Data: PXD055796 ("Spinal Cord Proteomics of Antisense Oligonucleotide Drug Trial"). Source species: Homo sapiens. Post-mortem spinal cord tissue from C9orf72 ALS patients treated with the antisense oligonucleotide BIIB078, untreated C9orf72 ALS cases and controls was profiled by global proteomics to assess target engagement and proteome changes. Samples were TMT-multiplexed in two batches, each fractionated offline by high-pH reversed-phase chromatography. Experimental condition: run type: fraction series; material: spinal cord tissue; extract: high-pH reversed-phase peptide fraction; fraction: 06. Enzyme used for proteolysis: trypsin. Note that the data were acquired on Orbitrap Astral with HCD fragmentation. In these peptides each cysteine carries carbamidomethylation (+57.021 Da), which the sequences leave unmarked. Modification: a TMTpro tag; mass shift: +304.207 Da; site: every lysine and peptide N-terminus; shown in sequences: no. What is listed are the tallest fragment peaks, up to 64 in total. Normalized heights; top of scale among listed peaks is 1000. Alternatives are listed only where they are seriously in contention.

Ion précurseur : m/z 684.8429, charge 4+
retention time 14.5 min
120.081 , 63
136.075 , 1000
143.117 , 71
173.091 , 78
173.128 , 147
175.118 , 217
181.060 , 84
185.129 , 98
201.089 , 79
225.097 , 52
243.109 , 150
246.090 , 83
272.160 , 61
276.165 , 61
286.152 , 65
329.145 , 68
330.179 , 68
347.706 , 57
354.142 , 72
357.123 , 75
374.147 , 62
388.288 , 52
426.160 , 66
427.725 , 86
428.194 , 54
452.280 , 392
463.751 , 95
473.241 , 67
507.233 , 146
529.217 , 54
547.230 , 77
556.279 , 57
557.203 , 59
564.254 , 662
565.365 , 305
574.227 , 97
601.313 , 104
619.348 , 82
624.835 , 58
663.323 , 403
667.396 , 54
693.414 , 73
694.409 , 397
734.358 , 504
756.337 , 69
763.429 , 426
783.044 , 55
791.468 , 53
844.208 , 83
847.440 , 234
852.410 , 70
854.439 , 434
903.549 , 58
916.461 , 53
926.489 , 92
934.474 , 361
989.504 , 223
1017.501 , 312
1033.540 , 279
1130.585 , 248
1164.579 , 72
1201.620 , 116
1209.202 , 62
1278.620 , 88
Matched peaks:
- imm Y, 136.075
- y5, 564.254
- y7, 734.358
- b4, 854.439
- y6, 663.323
- b3, 694.409
- b1, 452.280
- y9, 934.474
- b5, 1017.501
- b2, 565.365
- y10, 1033.540
- b6, 1130.585
- y8, 847.440
- a5, 989.504
- y1, 175.118
- int. QN, 243.109
- y4, 507.233
- b7, 1201.620
- int. IA, 185.129
- y12, 1278.620
- int. NM, 246.090
- int. AT, 173.091
- y5-NH3, 547.230
- y11, 1164.579
- y3-NH3, 330.179
- int. AEQ, 329.145
- imm F, 120.081
- int. QNM, 374.147
- int. SIA, 272.160
- y2, 276.165
- y9-H2O, 916.461
Leading candidate: FIECYIAEQNMVSIAVGCATR
Match confidence: 99%
Calculated monoisotopic mass: 2735.3406 Da
Share of listed intensity explained: 73%
Bond coverage: 18 of 20
Source protein: Transketolase (TKT, P29401)
Location: 359-379
Precursor neutral mass: 2735.342 Da